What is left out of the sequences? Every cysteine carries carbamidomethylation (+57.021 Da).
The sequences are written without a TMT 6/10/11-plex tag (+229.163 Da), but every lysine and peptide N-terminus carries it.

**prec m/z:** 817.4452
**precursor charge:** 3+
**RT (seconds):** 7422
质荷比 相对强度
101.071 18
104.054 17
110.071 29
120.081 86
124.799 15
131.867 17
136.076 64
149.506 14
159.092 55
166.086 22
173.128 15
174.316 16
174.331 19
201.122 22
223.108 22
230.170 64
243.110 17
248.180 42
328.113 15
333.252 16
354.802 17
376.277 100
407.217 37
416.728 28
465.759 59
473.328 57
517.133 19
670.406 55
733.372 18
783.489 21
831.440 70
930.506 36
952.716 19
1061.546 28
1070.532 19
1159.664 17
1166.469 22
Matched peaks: 376.277 is y1; 670.406 is y3; 783.489 is y4; 1159.664 is y7; 831.440 is b6; 930.506 is b7; 1061.546 is b8; 101.071 is immonium Q; 104.054 is immonium M; 120.081 is immonium F; 136.076 is immonium Y; 230.170 is intact tag
Peptide call: SLDGTQVMVMVNYIFFK
Confidence: 0.90
Elemental formula: C108[13C]8H182N22[15N]2O29S2
Calculated monoisotopic mass: 2449.3155 Da
Precursor mass error: -0.7 ppm
Matched intensity: 48%
Cleavages seen: 7 of 16
Taxon: Bos taurus

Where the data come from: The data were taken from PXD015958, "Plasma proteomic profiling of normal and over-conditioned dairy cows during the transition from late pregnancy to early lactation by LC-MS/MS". Organism: Bos taurus. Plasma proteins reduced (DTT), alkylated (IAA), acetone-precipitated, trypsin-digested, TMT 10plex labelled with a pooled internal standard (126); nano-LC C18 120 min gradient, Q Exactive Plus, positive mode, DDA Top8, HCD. The sample: strain: Holstein; material: blood plasma. The sample was digested using trypsin. Measured on Q Exactive Plus.